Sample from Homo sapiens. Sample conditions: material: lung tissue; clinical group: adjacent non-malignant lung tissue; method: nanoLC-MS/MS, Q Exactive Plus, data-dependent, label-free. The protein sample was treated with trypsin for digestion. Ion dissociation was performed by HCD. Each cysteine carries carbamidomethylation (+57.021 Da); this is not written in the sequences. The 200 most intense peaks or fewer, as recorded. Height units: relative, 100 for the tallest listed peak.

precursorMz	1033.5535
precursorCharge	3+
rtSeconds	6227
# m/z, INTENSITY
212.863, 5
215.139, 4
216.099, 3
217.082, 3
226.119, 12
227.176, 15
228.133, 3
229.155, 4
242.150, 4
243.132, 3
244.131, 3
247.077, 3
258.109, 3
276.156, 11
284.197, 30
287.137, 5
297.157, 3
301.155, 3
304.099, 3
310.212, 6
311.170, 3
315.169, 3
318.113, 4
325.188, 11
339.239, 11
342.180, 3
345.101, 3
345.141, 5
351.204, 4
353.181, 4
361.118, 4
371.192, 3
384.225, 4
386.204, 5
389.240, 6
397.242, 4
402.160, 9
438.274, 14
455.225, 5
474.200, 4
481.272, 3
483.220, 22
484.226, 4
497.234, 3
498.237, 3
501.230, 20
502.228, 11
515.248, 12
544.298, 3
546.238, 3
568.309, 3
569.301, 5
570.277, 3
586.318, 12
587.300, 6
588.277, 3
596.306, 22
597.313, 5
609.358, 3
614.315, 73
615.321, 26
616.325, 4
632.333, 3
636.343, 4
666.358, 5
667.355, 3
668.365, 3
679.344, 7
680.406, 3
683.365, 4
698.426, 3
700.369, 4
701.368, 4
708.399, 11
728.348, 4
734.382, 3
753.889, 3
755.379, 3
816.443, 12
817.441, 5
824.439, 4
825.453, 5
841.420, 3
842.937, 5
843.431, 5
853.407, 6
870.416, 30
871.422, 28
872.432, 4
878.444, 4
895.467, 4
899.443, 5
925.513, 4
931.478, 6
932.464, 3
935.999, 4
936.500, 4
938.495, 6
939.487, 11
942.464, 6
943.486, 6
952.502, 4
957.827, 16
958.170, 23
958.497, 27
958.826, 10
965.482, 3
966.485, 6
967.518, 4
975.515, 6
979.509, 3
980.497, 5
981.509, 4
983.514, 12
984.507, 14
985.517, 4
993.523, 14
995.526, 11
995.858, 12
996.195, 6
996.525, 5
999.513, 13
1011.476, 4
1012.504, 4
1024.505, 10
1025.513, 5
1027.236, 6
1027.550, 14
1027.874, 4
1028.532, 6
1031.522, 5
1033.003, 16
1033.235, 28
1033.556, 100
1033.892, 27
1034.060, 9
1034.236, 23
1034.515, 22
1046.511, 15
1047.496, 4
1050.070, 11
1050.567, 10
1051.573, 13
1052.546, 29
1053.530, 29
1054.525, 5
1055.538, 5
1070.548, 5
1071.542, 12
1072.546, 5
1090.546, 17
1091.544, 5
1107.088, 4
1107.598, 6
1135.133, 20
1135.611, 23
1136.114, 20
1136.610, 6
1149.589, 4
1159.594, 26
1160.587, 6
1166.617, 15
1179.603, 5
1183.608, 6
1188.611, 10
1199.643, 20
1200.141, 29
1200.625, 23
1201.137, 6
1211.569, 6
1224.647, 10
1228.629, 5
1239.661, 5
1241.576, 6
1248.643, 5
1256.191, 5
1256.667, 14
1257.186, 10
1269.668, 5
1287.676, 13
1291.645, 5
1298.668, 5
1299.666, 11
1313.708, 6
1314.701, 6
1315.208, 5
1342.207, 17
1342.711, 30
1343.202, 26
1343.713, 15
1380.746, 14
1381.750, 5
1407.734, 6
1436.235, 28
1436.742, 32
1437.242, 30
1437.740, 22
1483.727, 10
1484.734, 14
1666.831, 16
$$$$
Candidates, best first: {"LLGMGDIEGLIDKVNELKLDDNEALIEK with an M+1 precursor": "90%"}
Calculated mass: 3096.6264 Da | Explained intensity: 33% | From protein: Signal recognition particle subunit SRP54 (SRP54, P61011) | Measured neutral mass: 3097.639 Da (M+1 peak)
Annotation:
1436.742 y26^2 iso1
1437.242 y26^2 iso2
284.197 b3
1342.711 y24^2 iso1
1200.141 y21^2 iso1
1436.235 y26^2
958.497 y26^3 iso2
1343.202 y24^2 iso2
1159.594 y10
958.170 y26^3 iso1
1437.740 y26^2 iso3
1199.643 y21^2
1135.133 y20^2
1342.207 y24^2
957.827 y26^3
227.176 b2
1343.713 y24^2 iso3
1046.511 y9
984.507 y17-H2O^2
993.523 y17^2
1027.550 precursor-NH3^3
1287.676 y11
999.513 b10
816.443 y7
995.858 y27^3 iso1
515.248 y9-NH3^2
995.526 y27^3
276.156 y2
1050.070 y18^2
958.826 y26^3 iso3
1050.567 y18^2 iso1
996.195 y27^3 iso2
1313.708 y23^2
389.240 y3
931.478 y8
1407.734 y25^2
996.525 y27^3 iso3
1269.668 y11-H2O
1256.191 y22^2
817.441 y7 iso1
1298.668 b24^2
936.500 y16^2 iso1
935.999 y16^2
700.369 b7
361.118 int GMGD
701.368 b7 iso1
304.099 int MGD